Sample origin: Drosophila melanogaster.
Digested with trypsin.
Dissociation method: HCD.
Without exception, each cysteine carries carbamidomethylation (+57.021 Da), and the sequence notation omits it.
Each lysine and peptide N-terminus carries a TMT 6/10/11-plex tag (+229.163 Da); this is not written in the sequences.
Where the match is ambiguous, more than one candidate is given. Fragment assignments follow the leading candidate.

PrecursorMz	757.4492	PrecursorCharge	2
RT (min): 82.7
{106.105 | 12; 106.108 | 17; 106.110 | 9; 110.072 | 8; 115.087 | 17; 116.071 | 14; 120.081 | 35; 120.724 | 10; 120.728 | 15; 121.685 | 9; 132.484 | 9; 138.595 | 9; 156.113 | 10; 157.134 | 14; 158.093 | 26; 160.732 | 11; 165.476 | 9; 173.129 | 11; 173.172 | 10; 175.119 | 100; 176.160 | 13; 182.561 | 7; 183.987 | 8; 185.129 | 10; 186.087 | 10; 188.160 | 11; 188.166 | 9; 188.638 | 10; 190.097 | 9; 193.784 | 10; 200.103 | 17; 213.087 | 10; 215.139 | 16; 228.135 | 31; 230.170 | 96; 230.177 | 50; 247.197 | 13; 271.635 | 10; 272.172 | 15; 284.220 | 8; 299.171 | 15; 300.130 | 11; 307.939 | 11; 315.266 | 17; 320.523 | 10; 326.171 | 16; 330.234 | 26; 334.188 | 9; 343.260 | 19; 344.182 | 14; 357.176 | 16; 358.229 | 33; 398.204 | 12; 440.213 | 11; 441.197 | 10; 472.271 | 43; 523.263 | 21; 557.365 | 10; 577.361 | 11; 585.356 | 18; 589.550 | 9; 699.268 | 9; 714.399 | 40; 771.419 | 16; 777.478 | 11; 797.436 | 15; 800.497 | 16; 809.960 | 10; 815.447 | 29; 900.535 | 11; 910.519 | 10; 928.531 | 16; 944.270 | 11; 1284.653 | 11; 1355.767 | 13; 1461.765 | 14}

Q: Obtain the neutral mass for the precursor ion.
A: In daltons, 1512.884, from (m/z − 1.00728) × 2.

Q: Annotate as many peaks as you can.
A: 175.119: y1 +R; 800.497: y7; 358.229: b1 +Q; 472.271: b2 +N; 585.356: b3 +L; 714.399: b4 +E; 815.447: b5 +T; 928.531: b6 +I; 158.093: y1-NH3; 797.436: b5-H2O; 910.519: b6-H2O; 330.234: a1; 557.365: a3; 900.535: a6; 299.171: internal-VQA; 326.171: internal-LET-H2O; 344.182: internal-LET; 357.176: internal-NLE; 230.170: tag ion

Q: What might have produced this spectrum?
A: {"QNLETIVQAIR": "secure"}

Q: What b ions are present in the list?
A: b1, b2, b3, b4, b5 and b6.

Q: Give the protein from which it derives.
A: Activator protein 4 (crp, Q9V406), residues 455 to 465.

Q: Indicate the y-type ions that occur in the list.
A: y1 and y7.